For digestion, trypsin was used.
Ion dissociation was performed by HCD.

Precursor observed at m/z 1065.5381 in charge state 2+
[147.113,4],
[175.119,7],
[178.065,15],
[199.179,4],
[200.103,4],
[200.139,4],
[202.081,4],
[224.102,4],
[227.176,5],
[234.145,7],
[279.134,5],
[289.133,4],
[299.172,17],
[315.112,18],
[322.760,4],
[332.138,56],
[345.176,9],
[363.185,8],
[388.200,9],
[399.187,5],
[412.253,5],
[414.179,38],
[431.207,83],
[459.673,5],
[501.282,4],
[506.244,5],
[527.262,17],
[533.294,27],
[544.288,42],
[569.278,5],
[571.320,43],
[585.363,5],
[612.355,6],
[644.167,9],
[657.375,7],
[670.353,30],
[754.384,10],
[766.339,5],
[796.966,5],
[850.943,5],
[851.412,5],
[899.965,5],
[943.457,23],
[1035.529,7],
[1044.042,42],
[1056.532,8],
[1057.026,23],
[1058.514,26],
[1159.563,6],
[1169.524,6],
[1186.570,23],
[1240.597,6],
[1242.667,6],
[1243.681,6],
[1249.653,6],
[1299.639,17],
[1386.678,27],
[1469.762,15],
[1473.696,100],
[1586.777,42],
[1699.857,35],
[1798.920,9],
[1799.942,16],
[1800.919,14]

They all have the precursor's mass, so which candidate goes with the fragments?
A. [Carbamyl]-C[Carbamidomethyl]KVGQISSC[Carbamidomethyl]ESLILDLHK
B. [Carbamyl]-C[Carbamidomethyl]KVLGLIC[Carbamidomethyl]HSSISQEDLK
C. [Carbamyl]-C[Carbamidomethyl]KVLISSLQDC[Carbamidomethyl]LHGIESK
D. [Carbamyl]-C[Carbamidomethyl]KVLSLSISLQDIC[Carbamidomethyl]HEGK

C, [Carbamyl]-C[Carbamidomethyl]KVLISSLQDC[Carbamidomethyl]LHGIESK. Compare the matched b and y ions: 6 for A, 8 for B, 19 for C and 11 for D.

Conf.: secure
Peak identities: 147.113 y1 +K, 234.145 y2 +S, 363.185 y3 +E, 533.294 y5 +GI, 670.353 y6 +H, 943.457 y8 +C[Carbamidomethyl]L, 1058.514 y9 +D, 1186.570 y10 +Q, 1299.639 y11 +L, 1386.678 y12 +S, 1473.696 y13 +S, 1586.777 y14 +I, 1699.857 y15 +L, 1798.920 y16 +V, 899.965 y16 2+, 332.138 b2 +[Carbamyl]-C[Carbamidomethyl]K, 431.207 b3 +V, 544.288 b4 +L, 657.375 b5 +I, 345.176 y3-H2O, 1169.524 y10-NH3, 315.112 b2-NH3, 414.179 b3-NH3, 527.262 b4-NH3, 1056.532 parent-H2O 2+, 1057.026 parent-NH3 2+, 199.179 LI-CO internal, 227.176 LI internal